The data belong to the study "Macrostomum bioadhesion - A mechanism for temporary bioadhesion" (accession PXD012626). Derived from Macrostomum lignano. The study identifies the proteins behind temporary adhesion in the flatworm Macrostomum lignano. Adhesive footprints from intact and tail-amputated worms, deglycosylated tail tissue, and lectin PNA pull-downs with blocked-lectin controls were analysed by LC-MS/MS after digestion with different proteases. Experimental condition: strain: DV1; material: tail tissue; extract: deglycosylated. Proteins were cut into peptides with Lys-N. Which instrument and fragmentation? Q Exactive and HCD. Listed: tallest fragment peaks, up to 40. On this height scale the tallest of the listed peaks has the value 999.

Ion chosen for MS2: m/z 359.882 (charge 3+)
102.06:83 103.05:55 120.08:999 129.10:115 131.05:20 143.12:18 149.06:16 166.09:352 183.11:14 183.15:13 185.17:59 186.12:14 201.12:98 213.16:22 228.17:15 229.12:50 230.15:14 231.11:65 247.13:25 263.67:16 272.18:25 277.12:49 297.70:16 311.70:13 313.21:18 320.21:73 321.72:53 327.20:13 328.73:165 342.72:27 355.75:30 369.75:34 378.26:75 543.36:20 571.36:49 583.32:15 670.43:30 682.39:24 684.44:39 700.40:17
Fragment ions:
* 166.09 = y(1)
* 230.15 = b(2)
* 571.36 = b(5)
* 684.44 = b(6)
* 342.72 = b(6)^2
* 277.12 = y(2)-H2O
* 543.36 = a(5)
* 185.17 = VL-CO internal
* 201.12 = VE-CO internal
* 213.16 = VL internal
* 229.12 = VE internal
* 327.20 = NVL internal
* 102.06 = immonium E
* 120.08 = immonium F
Best hit: KTKNVLVEF (prob. 99%)
Measured neutral mass: 1076.624 Da
Order not fixed by the main ion series: K1-T2, K3-V5, V7-E8